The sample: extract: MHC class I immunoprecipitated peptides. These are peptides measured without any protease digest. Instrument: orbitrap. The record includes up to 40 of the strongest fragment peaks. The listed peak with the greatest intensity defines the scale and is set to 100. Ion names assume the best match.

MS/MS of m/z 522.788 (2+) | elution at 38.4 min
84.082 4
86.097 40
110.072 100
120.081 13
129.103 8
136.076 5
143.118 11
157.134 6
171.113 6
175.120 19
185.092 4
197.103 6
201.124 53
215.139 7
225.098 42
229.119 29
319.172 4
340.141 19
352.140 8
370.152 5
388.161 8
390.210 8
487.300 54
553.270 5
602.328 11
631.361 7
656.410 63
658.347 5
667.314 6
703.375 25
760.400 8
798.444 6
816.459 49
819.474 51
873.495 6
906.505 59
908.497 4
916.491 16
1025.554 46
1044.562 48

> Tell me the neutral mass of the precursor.
1043.561 Da, calculated as (m/z − 1.00728) × 2.

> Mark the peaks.
175.12 (y1), 487.30 (y4), 602.33 (y5), 703.38 (y6), 816.46 (y7), 229.12 (b2), 798.44 (y7-H2O), 201.12 (a2), 84.08 (K-NH3 immonium), 86.10 (L/I immonium)

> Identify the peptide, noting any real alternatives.
DILTDPSKR
Chance of being right: 0.99
Lower-ranked matches: none found

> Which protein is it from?
Mediator of RNA polymerase II transcription subunit 15 (MED15, Q96RN5), residues 571 to 579.

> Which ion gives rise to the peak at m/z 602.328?
m/z 602.328 is assigned as y5, that is, the last 5 residues (DPSKR), charge 1+.